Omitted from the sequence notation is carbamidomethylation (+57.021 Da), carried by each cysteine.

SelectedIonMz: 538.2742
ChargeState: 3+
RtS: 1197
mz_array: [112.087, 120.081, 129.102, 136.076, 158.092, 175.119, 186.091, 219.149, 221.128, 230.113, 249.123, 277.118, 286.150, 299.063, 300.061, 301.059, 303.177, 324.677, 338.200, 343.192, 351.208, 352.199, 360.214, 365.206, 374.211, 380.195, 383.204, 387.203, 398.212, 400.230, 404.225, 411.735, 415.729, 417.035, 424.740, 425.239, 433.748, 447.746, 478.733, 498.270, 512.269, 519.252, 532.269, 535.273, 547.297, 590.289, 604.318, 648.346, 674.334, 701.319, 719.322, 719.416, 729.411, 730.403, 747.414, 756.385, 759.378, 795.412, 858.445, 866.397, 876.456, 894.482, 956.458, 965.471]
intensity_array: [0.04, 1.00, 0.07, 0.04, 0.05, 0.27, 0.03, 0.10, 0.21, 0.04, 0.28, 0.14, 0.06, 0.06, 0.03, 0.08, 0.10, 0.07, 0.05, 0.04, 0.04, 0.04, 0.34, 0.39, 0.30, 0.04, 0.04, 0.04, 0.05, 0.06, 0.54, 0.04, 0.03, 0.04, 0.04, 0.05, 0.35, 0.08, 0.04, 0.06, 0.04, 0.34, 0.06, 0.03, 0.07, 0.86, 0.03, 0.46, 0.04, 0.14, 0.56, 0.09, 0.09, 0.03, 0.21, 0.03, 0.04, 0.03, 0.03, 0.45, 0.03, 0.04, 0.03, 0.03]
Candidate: TFRDKVFEADTQR
How sure: 99%
Precursor error: +0.2 ppm
Protein's organism: Caulobacter vibrioides
Measured neutral mass: 1611.801 Da
Labelled peaks:
imm. R-NH3 112.087
imm. F 120.081
y1-NH3 158.092
y1 175.119
a2 221.128
internal-TQ 230.113
b2 249.123
internal-FE 277.118
y2-NH3 286.150
y2 303.177
b5++ 324.677
b6-H2O++ 365.206
b6++ 374.211
y3-NH3 387.203
internal-RDK 400.230
y3 404.225
b7++ 447.746
b8++ 512.269
y4 519.252
precursor-H2O+++ 532.269
internal-FRDK 547.297
y5 590.289
b5 648.346
y11-NH3++ 674.334
y6-H2O 701.319
a6 719.416
b6-H2O 729.411
b6 747.414
y12++ 756.385
y7 866.397
b7 894.482
y8 965.471

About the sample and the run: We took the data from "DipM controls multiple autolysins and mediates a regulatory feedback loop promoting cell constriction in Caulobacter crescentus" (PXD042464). The sample is from Caulobacter vibrioides. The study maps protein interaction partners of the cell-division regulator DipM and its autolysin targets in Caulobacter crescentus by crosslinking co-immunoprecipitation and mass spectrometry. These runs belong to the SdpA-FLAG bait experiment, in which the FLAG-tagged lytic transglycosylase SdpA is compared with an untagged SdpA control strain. Conditions of this sample: strain: NA1000 derivative; material: cells; extract: anti-FLAG co-immunoprecipitation after formaldehyde crosslinking. The digestion used trypsin. Mass spectrometer: Q Exactive Plus. Fragmentation method: HCD.